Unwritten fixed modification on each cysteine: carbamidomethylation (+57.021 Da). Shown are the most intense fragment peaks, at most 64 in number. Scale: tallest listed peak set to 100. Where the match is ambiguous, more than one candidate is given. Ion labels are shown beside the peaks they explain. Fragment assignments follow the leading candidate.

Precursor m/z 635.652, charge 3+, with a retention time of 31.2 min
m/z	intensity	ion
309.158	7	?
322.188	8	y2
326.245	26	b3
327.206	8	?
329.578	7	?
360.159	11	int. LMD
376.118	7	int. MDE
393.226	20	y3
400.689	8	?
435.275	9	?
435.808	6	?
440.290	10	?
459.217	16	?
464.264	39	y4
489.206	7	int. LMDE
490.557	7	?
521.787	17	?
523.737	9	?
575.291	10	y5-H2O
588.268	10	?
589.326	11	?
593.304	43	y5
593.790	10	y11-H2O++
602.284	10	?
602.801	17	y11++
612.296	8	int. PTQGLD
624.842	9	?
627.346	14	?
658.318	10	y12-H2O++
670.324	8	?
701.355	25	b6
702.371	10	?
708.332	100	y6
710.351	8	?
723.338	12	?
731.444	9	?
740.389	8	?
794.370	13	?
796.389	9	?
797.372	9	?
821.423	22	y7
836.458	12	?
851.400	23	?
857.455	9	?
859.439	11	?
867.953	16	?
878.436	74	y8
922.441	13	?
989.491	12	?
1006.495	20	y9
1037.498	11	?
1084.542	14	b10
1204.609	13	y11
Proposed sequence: VLLMDEPTQGLDEAAFR
Confidence in the match: very strong
Formula: C83H133N21O28S
Calculated mass: 1903.9350 Da
Backbone bonds with an ion: 10 of 16
Protein: Daunorubicin resistance ABC transporter, ATP-binding subunit (MXAN_5317, Q1D1K5)
Location: 166-182
Species: Myxococcus xanthus

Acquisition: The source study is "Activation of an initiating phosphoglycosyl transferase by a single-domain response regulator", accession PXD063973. The sample originates from Myxococcus xanthus DK 1622. Conditions of this sample: strain: DK1622 background; material: cells. Digestion: trypsin. The peptide ions were fragmented by HCD; the mass spectrometer was Orbitrap Exploris 480.